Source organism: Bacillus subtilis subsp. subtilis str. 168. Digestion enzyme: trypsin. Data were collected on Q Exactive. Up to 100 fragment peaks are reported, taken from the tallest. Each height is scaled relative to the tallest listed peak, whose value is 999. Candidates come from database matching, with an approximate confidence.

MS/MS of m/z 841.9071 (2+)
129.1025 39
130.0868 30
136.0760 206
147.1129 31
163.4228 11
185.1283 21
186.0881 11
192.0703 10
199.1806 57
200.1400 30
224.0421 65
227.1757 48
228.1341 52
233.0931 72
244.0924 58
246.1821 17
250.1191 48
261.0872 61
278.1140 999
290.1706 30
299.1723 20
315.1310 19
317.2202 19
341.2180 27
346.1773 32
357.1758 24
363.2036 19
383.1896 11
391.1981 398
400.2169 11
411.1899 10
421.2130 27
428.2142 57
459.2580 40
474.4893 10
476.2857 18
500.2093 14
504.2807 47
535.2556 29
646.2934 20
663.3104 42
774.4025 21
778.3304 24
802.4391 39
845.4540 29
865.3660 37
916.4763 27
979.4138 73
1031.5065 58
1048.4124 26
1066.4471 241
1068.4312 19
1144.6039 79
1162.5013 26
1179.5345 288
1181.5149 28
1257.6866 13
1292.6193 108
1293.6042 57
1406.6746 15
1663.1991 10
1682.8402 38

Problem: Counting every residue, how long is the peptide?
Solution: A total of 14 residues.

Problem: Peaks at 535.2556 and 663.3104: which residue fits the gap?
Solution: The match is glutamine (Q): gap 128.0548, residue mass 128.0586.

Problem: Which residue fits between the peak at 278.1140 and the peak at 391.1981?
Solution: Observed 113.0841, residue mass 113.0841, matched to leucine or isoleucine (L/I).

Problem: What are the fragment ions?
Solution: y1 (147.1129), y2 (290.1706), y3 (421.2130), y4 (535.2556), y5 (663.3104), y6 (778.3304), y7 (865.3660), y8 (979.4138), y9 (1066.4471), y10 (1179.5345), y11 (1292.6193), b2 (278.1140), b3 (391.1981), b4 (504.2807), y1-H2O (129.1025), y1-NH3 (130.0868), y5-NH3 (646.2934), y10-NH3 (1162.5013), b2-NH3 (261.0872), a2 (250.1191), a3 (363.2036), a4 (476.2857), internal-II-CO (199.1806), internal-NI-CO (200.1400), internal-II (227.1757), internal-NI (228.1341), internal-DQ (244.0924), internal-NII (341.2180), immonium Y (136.0760)

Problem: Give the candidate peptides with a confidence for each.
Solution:
- YNIILSNSDQNME(+14.02)K 0.90

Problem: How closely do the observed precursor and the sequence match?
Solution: The expected m/z is 841.9063, making the error +0.9 ppm.

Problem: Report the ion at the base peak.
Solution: Peak m/z 278.1140 -> b2: the first 2 residues (YN), charge 1+.